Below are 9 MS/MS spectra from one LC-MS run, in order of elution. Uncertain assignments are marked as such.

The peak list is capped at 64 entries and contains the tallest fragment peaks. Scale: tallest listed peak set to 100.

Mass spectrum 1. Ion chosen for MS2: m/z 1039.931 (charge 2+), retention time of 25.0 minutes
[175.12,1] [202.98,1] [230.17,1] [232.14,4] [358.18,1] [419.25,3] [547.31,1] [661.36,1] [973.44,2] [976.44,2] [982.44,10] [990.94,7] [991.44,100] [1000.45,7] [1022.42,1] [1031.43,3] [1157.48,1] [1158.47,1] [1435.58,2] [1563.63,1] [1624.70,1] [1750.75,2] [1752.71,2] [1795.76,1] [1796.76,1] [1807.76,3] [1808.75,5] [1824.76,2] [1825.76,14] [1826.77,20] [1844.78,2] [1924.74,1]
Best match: [TMTpro]-NQGGYGGSSSSSSYGS[Phospho]GR (0.40); else [TMTpro]-NQGGYGGS[Phospho]SSSSSYGSGR (0.10); else [TMTpro]-NQGGYGGSS[Phospho]SSSSYGSGR (0.10); else [TMTpro]-NQGGYGGSSS[Phospho]SSSYGSGR (0.10)
These differ only in where the modification sits.
Labelled peaks (best match):
175.12 → y1
232.14 → y2
358.18 → y4-98
419.25 → b1
547.31 → b2
661.36 → b4
990.94 → prec-98^2
1031.43 → prec-17^2
1157.48 → y13-98
1158.47 → y13-98 M+1

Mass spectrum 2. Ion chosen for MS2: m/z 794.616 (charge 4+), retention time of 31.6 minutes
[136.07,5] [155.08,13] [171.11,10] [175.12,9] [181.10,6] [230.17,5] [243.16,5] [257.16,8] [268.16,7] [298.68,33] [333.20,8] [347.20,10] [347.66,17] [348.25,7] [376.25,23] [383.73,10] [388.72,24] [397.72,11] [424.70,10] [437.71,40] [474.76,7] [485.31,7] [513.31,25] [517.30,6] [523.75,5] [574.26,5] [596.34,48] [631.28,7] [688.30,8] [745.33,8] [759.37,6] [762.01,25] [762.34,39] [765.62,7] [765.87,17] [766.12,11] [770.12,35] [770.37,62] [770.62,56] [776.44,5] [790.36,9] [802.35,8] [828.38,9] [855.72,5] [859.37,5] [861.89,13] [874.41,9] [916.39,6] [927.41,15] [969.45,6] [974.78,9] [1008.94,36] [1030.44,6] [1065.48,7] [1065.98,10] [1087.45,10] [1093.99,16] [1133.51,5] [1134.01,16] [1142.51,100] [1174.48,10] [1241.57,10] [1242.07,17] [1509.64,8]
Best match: [TMTpro]-AHT[Phospho]PTPGIYMGRPTHSGGGGGGGGGGGGGGGGR (0.99)
Elemental formula: C121[13C]7H201N44[15N]2O45PS
Matched intensity: 85%
Protein: Transformer-2 protein homolog alpha (TRA2A, Q13595)
Labelled peaks:
136.07 → immonium Y
155.08 → internal PG
171.11 → internal GI
175.12 → y1
257.16 → b2^2
268.16 → internal PGI
298.68 → b3-98^2
347.20 → b4-98^2
347.66 → b3^2
348.25 → a1
376.25 → b1
397.72 → b5-98^2
437.71 → b5-18^2
474.76 → b7-98^2
485.31 → a2
513.31 → b2
523.75 → b7^2
574.26 → y8
596.34 → b3-98
631.28 → y9
688.30 → y10
745.33 → y11
762.01 → y28^3
762.34 → y28^3 M+1
770.12 → prec-98^4
770.37 → prec-98^4 M+1
770.62 → prec-98^4 M+2
790.36 → prec-17^4
802.35 → y12
859.37 → y13
861.89 → y23^2
874.41 → b5-18
916.39 → y14
927.41 → y24^2
1008.94 → y25^2
1030.44 → y16
1065.48 → y26^2
1065.98 → y26^2 M+1
1087.45 → y17
1093.99 → y27^2
1133.51 → y28-18^2
1134.01 → y28-17^2
1142.51 → y28^2
1174.48 → y18
1241.57 → y30^2
1242.07 → y30^2 M+1
1509.64 → y21

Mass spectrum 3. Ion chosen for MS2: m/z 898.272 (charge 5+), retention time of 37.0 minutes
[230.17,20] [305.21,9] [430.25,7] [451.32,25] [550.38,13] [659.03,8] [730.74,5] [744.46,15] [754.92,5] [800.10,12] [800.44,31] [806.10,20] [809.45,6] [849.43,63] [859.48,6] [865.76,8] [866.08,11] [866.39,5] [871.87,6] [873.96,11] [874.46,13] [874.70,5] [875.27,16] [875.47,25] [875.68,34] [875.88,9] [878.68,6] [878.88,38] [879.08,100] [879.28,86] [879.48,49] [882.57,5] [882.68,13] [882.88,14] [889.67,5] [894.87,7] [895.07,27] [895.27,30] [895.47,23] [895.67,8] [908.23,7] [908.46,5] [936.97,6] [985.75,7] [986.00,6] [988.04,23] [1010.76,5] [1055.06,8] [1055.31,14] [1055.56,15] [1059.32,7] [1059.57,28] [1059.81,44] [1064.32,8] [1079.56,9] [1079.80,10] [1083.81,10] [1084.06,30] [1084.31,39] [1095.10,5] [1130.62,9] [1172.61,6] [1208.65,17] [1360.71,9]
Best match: [TMTpro]-TAAK[TMTpro]GEAAAERPGEAAVASS[Phospho]PSK[TMTpro]ANGQENGHVK[TMTpro] (0.75); else [TMTpro]-TAAK[TMTpro]GEAAAERPGEAAVAS[Phospho]SPSK[TMTpro]ANGQENGHVK[TMTpro] (0.10)
These differ only in where the modification sits.
Protein: Myristoylated alanine-rich C-kinase substrate (MARCKS, P29966)
Labelled peaks (best match):
305.21 → cleaved tag
451.32 → y1
550.38 → y2
744.46 → y4
754.92 → b10^2
878.68 → prec-98^5
894.87 → prec-17^5
895.07 → prec-17^5 M+1
895.27 → prec-17^5 M+2
895.47 → prec-17^5 M+3
1095.10 → b17^2
1130.62 → b18^2
1172.61 → y8
1208.65 → b20-98^2

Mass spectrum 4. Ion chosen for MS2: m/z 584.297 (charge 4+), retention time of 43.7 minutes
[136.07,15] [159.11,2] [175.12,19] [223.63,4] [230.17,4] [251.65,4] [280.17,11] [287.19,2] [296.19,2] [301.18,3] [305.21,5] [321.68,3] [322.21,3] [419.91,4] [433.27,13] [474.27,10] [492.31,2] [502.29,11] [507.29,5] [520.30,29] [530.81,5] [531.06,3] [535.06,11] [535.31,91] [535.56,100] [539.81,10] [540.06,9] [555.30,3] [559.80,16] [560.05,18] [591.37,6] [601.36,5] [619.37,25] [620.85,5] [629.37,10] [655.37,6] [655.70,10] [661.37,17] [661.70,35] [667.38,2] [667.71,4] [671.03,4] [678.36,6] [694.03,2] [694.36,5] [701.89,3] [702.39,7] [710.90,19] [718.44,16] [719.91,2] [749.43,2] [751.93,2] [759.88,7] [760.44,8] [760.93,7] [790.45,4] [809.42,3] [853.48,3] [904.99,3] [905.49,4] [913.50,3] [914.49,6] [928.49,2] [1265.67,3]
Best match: [TMTpro]-QSVVYGGK[TMTpro]S[Phospho]T[Phospho]IRDR (0.95)
Elemental formula: C82[13C]14H164N24[15N]4O34P2
Matched intensity: 32%
Labelled peaks:
136.07 → immonium Y
175.12 → y1
223.63 → y3^2
280.17 → y4^2
305.21 → cleaved tag
321.68 → y5-98^2
433.27 → b1
492.31 → a2
502.29 → b2-18
520.30 → b2
559.80 → prec-98^4
560.05 → prec-98^4 M+1
591.37 → a3
601.36 → b3-18
619.37 → b3
678.36 → y9-98^2
718.44 → b4
759.88 → y10-98^2
809.42 → y11-98^2

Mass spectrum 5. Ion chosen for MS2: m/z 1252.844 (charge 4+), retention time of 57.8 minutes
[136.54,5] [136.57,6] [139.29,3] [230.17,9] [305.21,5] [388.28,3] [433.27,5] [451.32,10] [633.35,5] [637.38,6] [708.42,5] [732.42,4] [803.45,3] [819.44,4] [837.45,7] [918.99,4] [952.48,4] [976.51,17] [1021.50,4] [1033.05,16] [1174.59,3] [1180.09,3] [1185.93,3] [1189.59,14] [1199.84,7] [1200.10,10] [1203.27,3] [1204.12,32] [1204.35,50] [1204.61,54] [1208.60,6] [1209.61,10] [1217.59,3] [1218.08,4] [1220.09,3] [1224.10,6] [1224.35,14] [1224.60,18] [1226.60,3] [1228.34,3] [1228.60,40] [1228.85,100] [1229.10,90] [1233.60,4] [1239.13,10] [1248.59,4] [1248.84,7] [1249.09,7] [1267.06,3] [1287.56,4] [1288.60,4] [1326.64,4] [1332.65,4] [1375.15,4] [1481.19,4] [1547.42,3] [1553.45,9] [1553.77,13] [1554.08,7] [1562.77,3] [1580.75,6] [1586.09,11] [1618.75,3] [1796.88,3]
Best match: [TMTpro]-QAEVANQETK[TMTpro]EDLPAENGETK[TMTpro]TEES[Phospho]PAS[Phospho]DEAGEK[TMTpro] (0.85); else [TMTpro]-QAEVANQETK[TMTpro]EDLPAENGETK[TMTpro]T[Phospho]EESPAS[Phospho]DEAGEK[TMTpro] (0.05); else [TMTpro]-QAEVANQETK[TMTpro]EDLPAENGET[Phospho]K[TMTpro]TEESPAS[Phospho]DEAGEK[TMTpro] (0.05)
These differ only in where the modification sits.
Elemental formula: C179[13C]28H337N45[15N]8O84P2
Matched intensity: 21%
Protein: Non-histone chromosomal protein HMG-14 (HMGN1, P05114)
Labelled peaks (best match):
305.21 → cleaved tag
433.27 → b1
451.32 → y1
633.35 → b3
637.38 → y3
708.42 → y4
732.42 → b4
803.45 → b5
819.44 → y5-18
837.45 → y5
918.99 → b11^2
952.48 → y6
976.51 → b12^2
1021.50 → y7-98
1033.05 → b13^2
1174.59 → b8
1189.59 → y9-98
1218.08 → y17-98^2
1228.34 → prec-98^4
1248.59 → prec-17^4
1248.84 → prec-17^4 M+1
1249.09 → prec-17^4 M+2
1267.06 → y17^2
1287.56 → y9

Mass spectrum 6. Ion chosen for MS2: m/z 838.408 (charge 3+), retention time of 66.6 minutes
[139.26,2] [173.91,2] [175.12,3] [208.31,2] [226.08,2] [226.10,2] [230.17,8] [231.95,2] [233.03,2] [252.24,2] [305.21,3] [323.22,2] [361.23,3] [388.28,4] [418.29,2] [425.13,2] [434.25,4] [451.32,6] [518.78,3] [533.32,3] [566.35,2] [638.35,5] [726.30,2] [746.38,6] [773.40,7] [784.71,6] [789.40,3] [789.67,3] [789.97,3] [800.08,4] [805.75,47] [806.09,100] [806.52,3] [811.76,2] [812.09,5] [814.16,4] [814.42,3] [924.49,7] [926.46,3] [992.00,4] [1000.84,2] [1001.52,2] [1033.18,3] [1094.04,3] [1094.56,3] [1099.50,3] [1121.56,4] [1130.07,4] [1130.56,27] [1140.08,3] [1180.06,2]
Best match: [TMTpro]-EVLYDSEGLS[Phospho]GEERGGK[TMTpro] (0.80); else [TMTpro]-EVLYDS[Phospho]EGLSGEERGGK[TMTpro] (0.10)
These differ only in where the modification sits.
Protein: Splicing factor, arginine/serine-rich 19 (SCAF1, Q9H7N4)
Labelled peaks (best match):
305.21 → cleaved tag
361.23 → y4^2
434.25 → b1
451.32 → y1
518.78 → y7^2
533.32 → b2
638.35 → y10-98^2
746.38 → y12-98^2
805.75 → prec-98^3
806.09 → prec-98^3 M+1
924.49 → b5

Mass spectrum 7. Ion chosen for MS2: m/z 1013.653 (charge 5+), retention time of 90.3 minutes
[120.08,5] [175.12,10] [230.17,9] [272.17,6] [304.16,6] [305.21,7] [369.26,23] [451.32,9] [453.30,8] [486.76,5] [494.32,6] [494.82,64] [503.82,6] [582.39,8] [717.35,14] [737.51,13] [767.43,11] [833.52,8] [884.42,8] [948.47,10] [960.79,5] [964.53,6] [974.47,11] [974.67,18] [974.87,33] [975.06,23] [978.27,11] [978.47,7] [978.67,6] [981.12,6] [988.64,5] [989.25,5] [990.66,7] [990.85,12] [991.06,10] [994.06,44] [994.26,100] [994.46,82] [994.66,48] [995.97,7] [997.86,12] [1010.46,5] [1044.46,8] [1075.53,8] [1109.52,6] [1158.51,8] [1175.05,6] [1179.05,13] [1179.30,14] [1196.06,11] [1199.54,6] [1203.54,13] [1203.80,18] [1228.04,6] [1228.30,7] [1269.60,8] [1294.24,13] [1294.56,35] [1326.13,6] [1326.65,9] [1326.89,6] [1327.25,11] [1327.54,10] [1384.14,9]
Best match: [TMTpro]-K[TMTpro]PAT[Phospho]PAEDDEDDDIDLFGS[Phospho]DNEEEDK[TMTpro]EAAQLREER (0.90)
Elemental formula: C187[13C]21H328N48[15N]6O87P2
Matched intensity: 54%
Protein: Elongation factor 1-delta (EEF1D, P29692)
Labelled peaks:
120.08 → immonium F
175.12 → y1
304.16 → y2
305.21 → cleaved tag
369.26 → b1^2
453.30 → b3^2
486.76 → y8^2
494.82 → b4-98^2
717.35 → y15^3
737.51 → b1
767.43 → y10^2
988.64 → b4-98
994.06 → prec-98^5
994.26 → prec-98^5 M+1
994.46 → prec-98^5 M+2
994.66 → prec-98^5 M+3
1044.46 → b13^2
1075.53 → y15^2
1109.52 → b15-98^2
1158.51 → b15^2
1196.06 → y18-98^2
1269.60 → y19-98^2
1326.13 → y20-98^2
1326.89 → y31^3

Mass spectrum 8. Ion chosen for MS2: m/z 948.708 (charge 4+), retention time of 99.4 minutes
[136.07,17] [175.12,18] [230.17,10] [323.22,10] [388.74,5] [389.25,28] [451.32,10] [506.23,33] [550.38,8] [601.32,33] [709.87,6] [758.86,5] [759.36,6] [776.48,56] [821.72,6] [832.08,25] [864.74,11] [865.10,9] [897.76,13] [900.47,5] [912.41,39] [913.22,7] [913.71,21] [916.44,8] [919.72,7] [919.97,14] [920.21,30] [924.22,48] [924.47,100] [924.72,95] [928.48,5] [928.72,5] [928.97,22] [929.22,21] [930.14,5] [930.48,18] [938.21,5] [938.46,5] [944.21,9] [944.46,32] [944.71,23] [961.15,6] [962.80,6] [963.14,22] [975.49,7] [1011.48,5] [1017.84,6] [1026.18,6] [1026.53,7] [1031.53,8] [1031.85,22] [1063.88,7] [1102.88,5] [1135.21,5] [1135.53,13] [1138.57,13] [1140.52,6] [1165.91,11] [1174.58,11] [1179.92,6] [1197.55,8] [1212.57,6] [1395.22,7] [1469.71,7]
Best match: [Acetyl]-SYGRPPPDVEGMTSLK[TMTpro]VDNLTYRTS[Phospho]PDTLR (0.70); else [Acetyl]-SYGRPPPDVEGMTSLK[TMTpro]VDNLT[Phospho]YRTSPDTLR (0.10); else [Acetyl]-SYGRPPPDVEGMTSLK[TMTpro]VDNLTYRT[Phospho]SPDTLR (0.05)
These differ only in where the modification sits.
Protein: Serine/arginine-rich splicing factor 2 (SRSF2, Q01130)
Labelled peaks (best match):
136.07 → immonium Y
175.12 → y1
389.25 → y3
506.23 → b4
601.32 → y5
709.87 → y12-98^2
758.86 → y12^2
759.36 → y12^2 M+1
912.41 → b8
924.22 → prec-98^4
924.47 → prec-98^4 M+1
924.72 → prec-98^4 M+2
944.21 → prec-18^4
944.46 → prec-17^4
944.71 → prec-17^4 M+1
1011.48 → b9
1031.53 → b16^2
1135.21 → b27^3
1135.53 → b27^3 M+1
1138.57 → b18^2
1140.52 → b10
1197.55 → b11

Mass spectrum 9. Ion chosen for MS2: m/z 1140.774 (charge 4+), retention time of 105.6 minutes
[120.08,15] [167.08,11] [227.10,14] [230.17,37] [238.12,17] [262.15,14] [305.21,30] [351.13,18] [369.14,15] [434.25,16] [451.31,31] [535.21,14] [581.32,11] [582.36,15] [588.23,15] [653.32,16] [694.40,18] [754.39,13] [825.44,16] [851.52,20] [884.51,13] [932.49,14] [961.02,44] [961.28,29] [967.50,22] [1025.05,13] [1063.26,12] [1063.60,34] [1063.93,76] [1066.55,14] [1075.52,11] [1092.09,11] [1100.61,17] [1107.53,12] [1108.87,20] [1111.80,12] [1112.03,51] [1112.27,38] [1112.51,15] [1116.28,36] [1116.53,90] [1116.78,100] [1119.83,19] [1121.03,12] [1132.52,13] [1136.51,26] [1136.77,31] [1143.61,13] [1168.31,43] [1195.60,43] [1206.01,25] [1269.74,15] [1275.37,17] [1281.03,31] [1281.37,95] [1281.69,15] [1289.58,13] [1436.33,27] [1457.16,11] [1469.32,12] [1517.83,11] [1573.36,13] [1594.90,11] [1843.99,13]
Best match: [TMTpro]-EFITGDVEPT[Phospho]DAESEW[Oxidation]HSENEEEEK[TMTpro]LAGDMK[TMTpro] (0.70); else [TMTpro]-EFITGDVEPT[Phospho]DAESEWH[Oxidation]SENEEEEK[TMTpro]LAGDMK[TMTpro] (0.10)
These differ only in where the modification sits.
Protein: Nucleosome assembly protein 1-like 4 (NAP1L4, Q99733)
Labelled peaks (best match):
120.08 → immonium F
305.21 → cleaved tag
434.25 → b1
451.31 → y1
581.32 → b2
582.36 → y2
694.40 → b3
754.39 → y4
825.44 → y5
967.50 → b6
1116.28 → prec-98^4
1116.53 → prec-98^4 M+1
1116.78 → prec-98^4 M+2
1136.51 → prec-17^4
1136.77 → prec-17^4 M+1
1195.60 → b8
1289.58 → y28^3

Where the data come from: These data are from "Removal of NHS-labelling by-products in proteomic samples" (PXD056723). The study covers Homo sapiens and Bos taurus. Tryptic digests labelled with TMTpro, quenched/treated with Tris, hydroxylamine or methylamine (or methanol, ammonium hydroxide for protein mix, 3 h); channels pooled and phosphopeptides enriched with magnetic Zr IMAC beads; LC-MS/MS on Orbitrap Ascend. Experimental condition: strain: Expi293; material: cell line tryptic peptides; treatment: pooled quench conditions; extract: phosphopeptide enriched (Zr IMAC); pooled channels: Tris, hydroxylamine, methylamine quench. The proteins underwent trypsin digestion. Setup: Orbitrap Ascend, HCD.